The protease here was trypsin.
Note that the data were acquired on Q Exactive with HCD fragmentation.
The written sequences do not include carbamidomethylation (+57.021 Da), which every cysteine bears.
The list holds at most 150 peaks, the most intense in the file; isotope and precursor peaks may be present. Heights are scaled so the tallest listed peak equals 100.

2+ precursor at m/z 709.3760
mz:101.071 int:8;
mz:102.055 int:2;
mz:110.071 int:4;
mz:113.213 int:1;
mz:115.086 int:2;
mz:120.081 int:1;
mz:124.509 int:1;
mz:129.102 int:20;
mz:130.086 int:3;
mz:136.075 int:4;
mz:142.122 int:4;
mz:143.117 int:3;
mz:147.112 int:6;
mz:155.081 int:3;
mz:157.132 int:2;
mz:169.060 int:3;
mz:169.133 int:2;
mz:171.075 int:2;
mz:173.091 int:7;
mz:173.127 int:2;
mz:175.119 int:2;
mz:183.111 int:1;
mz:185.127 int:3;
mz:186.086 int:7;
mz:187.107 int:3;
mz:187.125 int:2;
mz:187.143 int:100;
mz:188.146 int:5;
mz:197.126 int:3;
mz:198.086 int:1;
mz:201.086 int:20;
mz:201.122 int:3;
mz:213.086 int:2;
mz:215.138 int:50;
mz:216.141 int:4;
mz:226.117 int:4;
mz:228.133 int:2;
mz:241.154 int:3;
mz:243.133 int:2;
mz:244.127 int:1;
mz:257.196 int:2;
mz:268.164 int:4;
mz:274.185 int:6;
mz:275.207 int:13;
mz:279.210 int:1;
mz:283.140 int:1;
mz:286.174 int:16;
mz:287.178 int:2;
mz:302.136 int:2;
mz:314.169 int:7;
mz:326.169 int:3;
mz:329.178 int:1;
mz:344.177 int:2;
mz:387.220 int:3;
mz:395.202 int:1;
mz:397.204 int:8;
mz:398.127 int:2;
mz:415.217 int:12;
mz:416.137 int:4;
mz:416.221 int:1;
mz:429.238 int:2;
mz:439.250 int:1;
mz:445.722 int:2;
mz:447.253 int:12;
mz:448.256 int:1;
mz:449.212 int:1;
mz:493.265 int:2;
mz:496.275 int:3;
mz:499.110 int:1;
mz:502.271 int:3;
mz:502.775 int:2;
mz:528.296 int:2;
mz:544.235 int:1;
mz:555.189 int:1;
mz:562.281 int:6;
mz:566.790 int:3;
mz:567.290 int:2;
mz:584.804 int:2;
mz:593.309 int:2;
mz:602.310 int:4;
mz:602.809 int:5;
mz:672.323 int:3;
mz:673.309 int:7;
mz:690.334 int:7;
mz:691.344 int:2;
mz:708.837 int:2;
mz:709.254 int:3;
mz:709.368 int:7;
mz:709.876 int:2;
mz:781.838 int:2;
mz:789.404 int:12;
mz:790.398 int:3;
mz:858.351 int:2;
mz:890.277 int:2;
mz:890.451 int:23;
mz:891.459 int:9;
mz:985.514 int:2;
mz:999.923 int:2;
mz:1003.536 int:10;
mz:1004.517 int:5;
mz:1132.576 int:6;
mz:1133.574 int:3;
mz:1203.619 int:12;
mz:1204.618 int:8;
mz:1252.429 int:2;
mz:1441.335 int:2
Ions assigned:
187.143 → a2
215.138 → b2
890.451 → y8
129.102 → y1-H2O
201.086 → int(AE)
286.174 → b3
275.207 → y2
415.217 → b4
1203.619 → y11
789.404 → y7
447.253 → y4
1003.536 → y9
891.459 → y8 isotope
101.071 → immonium Q
397.204 → b4-H2O
1204.618 → y11 isotope
314.169 → int(LAE)
173.091 → int(AE-CO)
673.309 → y6-NH3
690.334 → y6
147.112 → y1
1132.576 → y10
562.281 → y5
602.809 → y11^2+ isotope
188.146 → a2 isotope
268.164 → b3-H2O
416.137 → int(QDGD)
216.141 → b2 isotope
602.310 → y11^2+
185.127 → int(LA)
326.169 → int(ELT-H2O)
502.271 → y9^2+
130.086 → y1-NH3
387.220 → a4
1133.574 → y10 isotope
201.122 → int(TV)
672.323 → y6-H2O
197.126 → b2-H2O
566.790 → y10^2+
593.309 → y11-H2O^2+
243.133 → int(EL)
173.127 → int(TV-CO)
102.055 → immonium E
567.290 → y10^2+ isotope
493.265 → y9-H2O^2+
344.177 → int(ELT)
528.296 → b5
502.775 → y9^2+ isotope
429.238 → y4-H2O
257.196 → y2-H2O
157.132 → int(LA-CO)
228.133 → int(VQ)
287.178 → b3 isotope
985.514 → y9-H2O
329.178 → int(TVQ)
183.111 → int(TV-H2O)
395.202 → y7^2+
448.256 → y4 isotope
416.221 → b4 isotope
244.127 → int(DK)
Rank 1: TLAELTVQDGDKK
Est. probability: 99%
Modifications: none | Elemental formula: C60H104N16O23 | Monoisotopic mass: 1416.7460 Da | Explained intensity: 81% | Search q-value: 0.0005 | Neutral mass: 1416.737 Da | Order not shown by the fragments: T1-L2, G10-D11